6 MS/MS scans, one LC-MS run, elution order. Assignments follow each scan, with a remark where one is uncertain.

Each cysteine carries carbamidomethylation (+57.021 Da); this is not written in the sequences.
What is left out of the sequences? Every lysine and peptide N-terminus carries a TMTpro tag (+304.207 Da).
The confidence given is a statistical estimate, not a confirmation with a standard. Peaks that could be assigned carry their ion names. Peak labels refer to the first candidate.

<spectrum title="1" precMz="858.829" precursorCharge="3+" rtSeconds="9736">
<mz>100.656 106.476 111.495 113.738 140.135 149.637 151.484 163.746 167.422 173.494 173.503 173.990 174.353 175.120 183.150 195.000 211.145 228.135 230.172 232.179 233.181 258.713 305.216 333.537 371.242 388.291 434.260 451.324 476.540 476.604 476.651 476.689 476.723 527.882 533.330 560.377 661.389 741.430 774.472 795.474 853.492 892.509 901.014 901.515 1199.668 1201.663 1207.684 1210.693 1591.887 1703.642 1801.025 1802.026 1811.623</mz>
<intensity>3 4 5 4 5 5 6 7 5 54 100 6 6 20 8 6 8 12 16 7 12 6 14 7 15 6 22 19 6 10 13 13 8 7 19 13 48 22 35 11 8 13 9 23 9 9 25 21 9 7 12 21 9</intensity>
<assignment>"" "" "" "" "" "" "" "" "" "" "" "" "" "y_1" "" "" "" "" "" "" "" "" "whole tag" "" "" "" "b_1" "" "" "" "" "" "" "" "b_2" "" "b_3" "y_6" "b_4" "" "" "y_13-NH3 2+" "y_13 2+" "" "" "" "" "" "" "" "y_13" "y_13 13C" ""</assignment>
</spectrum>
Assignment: EVQIPISNSEKPQELVR [likely]

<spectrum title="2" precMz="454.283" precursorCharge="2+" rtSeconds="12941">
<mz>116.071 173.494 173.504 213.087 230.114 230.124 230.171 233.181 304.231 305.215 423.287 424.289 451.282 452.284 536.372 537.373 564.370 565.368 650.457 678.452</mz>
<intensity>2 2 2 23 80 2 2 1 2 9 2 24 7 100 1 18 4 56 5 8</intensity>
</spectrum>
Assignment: none found

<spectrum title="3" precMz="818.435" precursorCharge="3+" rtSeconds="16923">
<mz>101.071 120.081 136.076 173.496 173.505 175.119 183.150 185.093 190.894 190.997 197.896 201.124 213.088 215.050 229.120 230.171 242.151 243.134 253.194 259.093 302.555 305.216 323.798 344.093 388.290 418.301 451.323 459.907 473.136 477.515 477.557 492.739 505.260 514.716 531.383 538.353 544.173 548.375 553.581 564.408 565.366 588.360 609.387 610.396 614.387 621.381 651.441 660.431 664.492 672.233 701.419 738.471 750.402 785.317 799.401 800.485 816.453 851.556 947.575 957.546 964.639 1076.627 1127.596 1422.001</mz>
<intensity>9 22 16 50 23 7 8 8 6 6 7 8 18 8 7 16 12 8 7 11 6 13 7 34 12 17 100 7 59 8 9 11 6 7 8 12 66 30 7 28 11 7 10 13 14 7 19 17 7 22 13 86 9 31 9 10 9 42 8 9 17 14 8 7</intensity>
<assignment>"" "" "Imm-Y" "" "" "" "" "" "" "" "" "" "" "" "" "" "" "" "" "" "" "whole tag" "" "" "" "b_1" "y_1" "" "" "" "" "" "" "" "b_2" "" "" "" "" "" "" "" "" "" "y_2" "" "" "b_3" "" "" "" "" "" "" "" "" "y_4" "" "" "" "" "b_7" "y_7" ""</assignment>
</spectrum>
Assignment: LLELTSDYSPDVSDYK [very likely]
Explained intensity: 20%
Cleavages seen: 8 of 15
Residues the ladder does not order: L4-D7, Y8-S9, P10-V12, S13-D14

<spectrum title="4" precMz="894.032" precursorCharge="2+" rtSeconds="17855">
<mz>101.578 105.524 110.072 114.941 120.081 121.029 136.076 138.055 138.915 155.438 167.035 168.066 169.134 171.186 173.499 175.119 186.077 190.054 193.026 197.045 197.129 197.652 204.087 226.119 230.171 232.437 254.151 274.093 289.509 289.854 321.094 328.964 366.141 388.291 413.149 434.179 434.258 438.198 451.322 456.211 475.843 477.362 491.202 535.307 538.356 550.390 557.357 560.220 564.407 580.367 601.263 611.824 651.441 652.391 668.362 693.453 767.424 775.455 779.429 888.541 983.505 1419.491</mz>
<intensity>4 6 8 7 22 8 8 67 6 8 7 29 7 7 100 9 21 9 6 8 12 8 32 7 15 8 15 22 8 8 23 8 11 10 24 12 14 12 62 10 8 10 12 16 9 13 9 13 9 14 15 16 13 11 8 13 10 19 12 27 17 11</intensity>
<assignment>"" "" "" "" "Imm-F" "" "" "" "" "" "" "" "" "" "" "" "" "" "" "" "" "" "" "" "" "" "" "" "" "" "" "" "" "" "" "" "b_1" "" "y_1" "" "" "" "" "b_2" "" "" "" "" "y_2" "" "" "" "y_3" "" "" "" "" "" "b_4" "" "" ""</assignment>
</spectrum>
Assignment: ETPFPLFSIK [very likely]
Explained intensity: 16%
Cleavages seen: 6 of 9
Residues the ladder does not order: P3-F4, P5-F7

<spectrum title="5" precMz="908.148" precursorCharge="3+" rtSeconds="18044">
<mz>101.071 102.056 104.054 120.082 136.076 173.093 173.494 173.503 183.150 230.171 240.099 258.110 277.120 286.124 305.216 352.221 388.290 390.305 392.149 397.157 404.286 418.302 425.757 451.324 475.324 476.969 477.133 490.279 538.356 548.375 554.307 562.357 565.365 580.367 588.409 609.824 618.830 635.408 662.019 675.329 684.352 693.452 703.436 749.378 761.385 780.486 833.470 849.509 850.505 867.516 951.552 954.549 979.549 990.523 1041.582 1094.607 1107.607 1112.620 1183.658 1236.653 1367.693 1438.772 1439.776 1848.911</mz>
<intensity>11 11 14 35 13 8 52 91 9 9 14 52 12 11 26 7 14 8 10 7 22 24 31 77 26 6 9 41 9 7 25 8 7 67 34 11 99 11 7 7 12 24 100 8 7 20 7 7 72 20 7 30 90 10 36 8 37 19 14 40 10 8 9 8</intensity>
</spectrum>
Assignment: no peptide assigned

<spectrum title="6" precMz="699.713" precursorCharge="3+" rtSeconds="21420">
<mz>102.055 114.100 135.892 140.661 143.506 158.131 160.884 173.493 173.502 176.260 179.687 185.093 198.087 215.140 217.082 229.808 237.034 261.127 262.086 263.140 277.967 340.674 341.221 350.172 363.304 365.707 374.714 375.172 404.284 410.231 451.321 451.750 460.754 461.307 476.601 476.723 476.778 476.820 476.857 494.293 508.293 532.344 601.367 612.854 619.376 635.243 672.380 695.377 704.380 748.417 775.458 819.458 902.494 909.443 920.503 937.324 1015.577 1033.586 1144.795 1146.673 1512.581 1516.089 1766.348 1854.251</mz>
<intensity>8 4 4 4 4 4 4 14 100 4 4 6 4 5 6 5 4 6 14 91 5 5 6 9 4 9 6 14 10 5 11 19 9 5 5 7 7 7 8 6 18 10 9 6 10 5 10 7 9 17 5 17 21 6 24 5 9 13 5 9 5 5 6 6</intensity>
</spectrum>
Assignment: none found

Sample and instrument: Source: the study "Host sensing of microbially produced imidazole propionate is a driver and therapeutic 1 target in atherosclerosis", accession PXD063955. Sample species: Mus musculus. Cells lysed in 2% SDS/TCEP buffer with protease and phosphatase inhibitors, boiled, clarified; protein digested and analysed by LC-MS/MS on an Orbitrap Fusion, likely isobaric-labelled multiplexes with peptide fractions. enzyme=trypsin. Instrument and fragmentation method: Orbitrap Fusion, HCD.